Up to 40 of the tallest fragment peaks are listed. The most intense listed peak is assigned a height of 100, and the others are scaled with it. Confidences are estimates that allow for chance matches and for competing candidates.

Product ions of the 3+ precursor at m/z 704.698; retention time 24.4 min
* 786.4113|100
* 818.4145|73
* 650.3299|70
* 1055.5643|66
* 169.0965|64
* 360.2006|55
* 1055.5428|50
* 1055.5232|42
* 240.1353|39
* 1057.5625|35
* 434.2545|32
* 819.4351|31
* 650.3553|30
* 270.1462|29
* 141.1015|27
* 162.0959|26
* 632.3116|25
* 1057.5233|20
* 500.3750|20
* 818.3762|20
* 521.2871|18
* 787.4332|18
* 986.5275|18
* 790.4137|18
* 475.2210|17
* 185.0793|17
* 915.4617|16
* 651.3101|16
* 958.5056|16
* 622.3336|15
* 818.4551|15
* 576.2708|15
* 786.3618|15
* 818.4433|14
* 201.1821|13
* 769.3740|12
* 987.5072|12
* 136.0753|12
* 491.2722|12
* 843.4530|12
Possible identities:
1. (+304.21)-ESEPAPAAPATPLTDAGGR, 0.99
PTMs: an iTRAQ 8-plex tag on the N-terminus | Backbone bonds with an ion: 12 of 18 | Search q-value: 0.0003 | From protein: HSF-type DNA-binding domain-containing protein (HSF1, A0ABI7VU13) | Residues: 338-356 | Organism: Felis catus | Observed mass: 2111.072 Da
Fragment matches: 360.2006 is y4 | 475.2210 is y5 +D | 576.2708 is y6 +T | 786.4113 is y8 +PL | 958.5056 is y10 +AT | 1055.5428 is y11 +P | 434.2545 is b1 +(+304.21)-E | 521.2871 is b2 +S | 650.3299 is b3 +E | 818.4145 is b5 +PA | 915.4617 is b6 +P | 986.5275 is b7 +A | 1057.5625 is b8 +A | 769.3740 is y8-NH3 | 632.3116 is b3-H2O | 622.3336 is a3 | 141.1015 is int. PA-CO | 169.0965 is int. PA | 240.1353 is int. APA | 270.1462 is int. PAT

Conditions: The sample originates from Felis catus. Protease: trypsin. The mass spectrometer used for acquisition was TripleTOF 5600.